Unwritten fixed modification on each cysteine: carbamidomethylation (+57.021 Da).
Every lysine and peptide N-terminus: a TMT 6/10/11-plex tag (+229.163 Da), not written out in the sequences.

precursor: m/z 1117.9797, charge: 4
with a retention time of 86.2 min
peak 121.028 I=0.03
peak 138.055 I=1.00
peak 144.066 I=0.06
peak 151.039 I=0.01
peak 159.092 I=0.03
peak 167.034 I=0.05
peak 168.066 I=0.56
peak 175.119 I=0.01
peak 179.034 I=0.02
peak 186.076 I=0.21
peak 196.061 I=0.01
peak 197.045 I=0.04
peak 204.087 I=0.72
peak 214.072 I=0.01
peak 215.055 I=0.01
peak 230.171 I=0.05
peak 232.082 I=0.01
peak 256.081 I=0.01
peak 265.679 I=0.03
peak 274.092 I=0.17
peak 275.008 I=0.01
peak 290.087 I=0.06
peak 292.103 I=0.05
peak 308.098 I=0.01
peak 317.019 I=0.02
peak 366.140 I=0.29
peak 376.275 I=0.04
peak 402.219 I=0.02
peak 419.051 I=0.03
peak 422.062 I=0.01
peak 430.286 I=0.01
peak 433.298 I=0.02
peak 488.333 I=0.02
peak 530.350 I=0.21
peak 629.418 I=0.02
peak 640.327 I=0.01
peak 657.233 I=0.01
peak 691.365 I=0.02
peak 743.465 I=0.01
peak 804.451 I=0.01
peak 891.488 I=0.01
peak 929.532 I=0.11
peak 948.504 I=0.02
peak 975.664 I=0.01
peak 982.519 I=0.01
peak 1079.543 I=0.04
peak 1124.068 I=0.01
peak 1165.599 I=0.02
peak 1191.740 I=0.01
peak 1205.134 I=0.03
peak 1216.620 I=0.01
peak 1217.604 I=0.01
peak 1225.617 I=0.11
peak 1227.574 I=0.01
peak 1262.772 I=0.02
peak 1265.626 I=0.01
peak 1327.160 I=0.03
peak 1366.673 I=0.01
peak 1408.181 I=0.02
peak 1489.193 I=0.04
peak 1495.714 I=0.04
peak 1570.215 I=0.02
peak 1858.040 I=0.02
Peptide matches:
1. GDTHTQIMQGLGFN(HexNAc4Hex5NeuAc1NeuGc1)LTER via the M+1 peak (fairly confident)
Calculated monoisotopic mass: 4466.8990 Da | Intensity explained: 76% | Bond coverage: 4 of 17 | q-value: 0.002
Annotation:
138.06 HexNAc fragment oxonium
144.07 HexNAc fragment oxonium
168.07 HexNAc-2H2O oxonium
175.12 y(1)
186.08 HexNAc-H2O oxonium
204.09 HexNAc oxonium
230.17 whole tag
274.09 NeuAc-H2O oxonium
290.09 NeuGc-H2O oxonium
292.10 NeuAc oxonium
308.10 NeuGc oxonium
366.14 HexHexNAc oxonium
402.22 b(2)
640.33 b(4)
657.23 HexHexNAcNeuAc oxonium
982.52 b(7)
1124.07 Y0(2+)
1225.62 Y1(2+)
1265.63 y(11)
1327.16 Y2(2+)
1408.18 Y3(2+)
1489.19 Y4(2+)

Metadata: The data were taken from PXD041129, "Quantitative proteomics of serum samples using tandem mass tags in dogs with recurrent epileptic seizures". Taxonomy: Canis lupus. Sample details: material: serum. Proteins were proteolysed with trypsin. Data acquired on Q Exactive.